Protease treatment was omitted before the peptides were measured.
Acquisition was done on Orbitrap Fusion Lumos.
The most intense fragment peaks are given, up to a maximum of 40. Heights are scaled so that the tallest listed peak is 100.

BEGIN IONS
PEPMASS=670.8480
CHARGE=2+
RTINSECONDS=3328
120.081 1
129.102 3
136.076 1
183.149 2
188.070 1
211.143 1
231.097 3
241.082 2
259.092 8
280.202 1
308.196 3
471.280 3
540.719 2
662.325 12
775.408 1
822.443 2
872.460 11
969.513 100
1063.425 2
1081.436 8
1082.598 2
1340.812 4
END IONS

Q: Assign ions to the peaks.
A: y5+ (662.325); y6+ (775.408); y7+ (872.460); y8+ (969.513); y9+ (1082.598); b2+ (259.092); b2-H2O+ (241.082); a2+ (231.097); int(IP-CO) (183.149); int(IP) (211.143); int(IPP) (308.196); imm F (120.081)

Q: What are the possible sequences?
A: EEIPPIPENRF - 99%

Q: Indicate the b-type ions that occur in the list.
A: b2.

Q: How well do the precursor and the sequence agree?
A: Error in ppm: +3.2 (calculated m/z 670.8459).

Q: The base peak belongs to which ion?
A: m/z 969.513, ion y8+, the last 8 residues (PPIPENRF), charge 1+.

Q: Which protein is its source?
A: Peptidyl-prolyl cis-trans isomerase G (PPIG, Q13427), residues 275 to 285.